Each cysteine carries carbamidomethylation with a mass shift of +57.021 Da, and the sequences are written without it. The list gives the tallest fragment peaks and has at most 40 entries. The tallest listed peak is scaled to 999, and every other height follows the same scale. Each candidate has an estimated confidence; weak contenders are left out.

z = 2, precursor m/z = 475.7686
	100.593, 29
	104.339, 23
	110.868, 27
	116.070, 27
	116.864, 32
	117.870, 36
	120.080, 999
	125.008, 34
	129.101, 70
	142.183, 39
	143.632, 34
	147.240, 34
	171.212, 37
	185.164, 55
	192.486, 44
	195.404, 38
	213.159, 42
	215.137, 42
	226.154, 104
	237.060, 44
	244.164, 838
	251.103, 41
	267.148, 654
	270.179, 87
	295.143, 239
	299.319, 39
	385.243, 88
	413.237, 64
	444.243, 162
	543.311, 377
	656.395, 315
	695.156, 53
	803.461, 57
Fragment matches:
| m/z | ion |
|---|---|
| 244.164 | y2 |
| 444.243 | y4 |
| 543.311 | y5 |
| 656.395 | y6 |
| 803.461 | y7 |
| 295.143 | b2 |
| 129.101 | y1-H2O |
| 226.154 | y2-H2O |
| 267.148 | a2 |
| 185.164 | IV-CO internal |
| 213.159 | IV internal |
| 270.179 | IVG internal |
| 413.237 | IVGE(+14.02) internal |
| 120.080 | Imm-F |
Putative peptide: FFIVGE(+14.02)PK
Confidence: 65%
Alternative assignments: FFLVGE(+14.02)PK [25%]
Mass alone cannot separate the I and L versions.
Observed mass: 949.523 Da

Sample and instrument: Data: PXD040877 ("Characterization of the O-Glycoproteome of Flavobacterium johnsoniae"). The material is from Flavobacterium johnsoniae UW101. The sample: strain: UW101; material: soluble fraction; extract: SDS-PAGE gel bands, trypsin digest. Digest: trypsin. Recorded on Orbitrap Fusion Lumos.